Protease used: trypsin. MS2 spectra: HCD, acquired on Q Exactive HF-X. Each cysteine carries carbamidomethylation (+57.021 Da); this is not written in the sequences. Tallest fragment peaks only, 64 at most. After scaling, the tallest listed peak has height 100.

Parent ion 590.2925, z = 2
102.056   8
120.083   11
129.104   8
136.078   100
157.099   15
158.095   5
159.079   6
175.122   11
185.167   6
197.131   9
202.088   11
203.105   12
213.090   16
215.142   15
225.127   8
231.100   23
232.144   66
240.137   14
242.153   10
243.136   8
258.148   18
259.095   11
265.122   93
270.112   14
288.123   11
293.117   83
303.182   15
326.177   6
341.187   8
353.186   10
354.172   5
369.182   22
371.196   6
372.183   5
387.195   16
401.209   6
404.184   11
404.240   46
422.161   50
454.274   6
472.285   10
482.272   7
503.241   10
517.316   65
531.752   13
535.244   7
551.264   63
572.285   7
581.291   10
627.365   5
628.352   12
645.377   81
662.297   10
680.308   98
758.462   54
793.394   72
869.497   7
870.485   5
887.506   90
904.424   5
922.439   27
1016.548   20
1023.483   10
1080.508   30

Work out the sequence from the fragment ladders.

The precursor, m/z 590.2925 with charge state 2+, has neutral mass 1178.570 Da.

y ladder, read from the C-terminal end, beginning with water plus a proton (19.018):
y1 175.122: +156.104 = R
y2 232.144: +57.022 = G
y ion 551.264: +319.120 = a gap of unknown composition
y ion 680.308: +129.044 = E
y ion 793.394: +113.086 = L/I
y ion 922.439: +129.045 = E
y ion 1023.483: +101.044 = T
y ion 1080.508: +57.025 = G
Whole peptide (MH+) minus the last y ion: 99.07 = V

b-ion ladder, read starting at the N-terminus, from a single proton (1.007):
b ion 157.099: +156.092 = a gap, perhaps R, or G + V
b ion 258.148: +101.049 = T
b ion 387.195: +129.047 = E

That gives VGTELE(319.120 Da)GR; these steps do not settle the rest. L is written for L/I.

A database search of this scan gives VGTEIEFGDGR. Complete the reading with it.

- FGD: calculated 319.117, observed 319.120
The peptide's calculated mass is 1178.557 Da.

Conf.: 0.99
Interpreted peaks: y1 (175.122), y2 (232.144), y5 (551.264), y6 (680.308), y7 (793.394), y8 (922.439), y9 (1023.483), y10 (1080.508), b2 (157.099), b3 (258.148), b4 (387.195), y1-NH3 (158.095), y6-H2O (662.297), y8-H2O (904.424), y9-H2O 2+ (503.241), y10-H2O 2+ (531.752), b3-H2O (240.137), b4-H2O (369.182), b5-H2O (482.272), a2 (129.104), precursor-H2O 2+ (581.291), internal GTE-H2O (270.112), internal GTE (288.123), internal EIE-H2O (354.172), internal EIE (372.183), internal GTEI (401.209), Imm-E (102.056), Imm-F (120.083)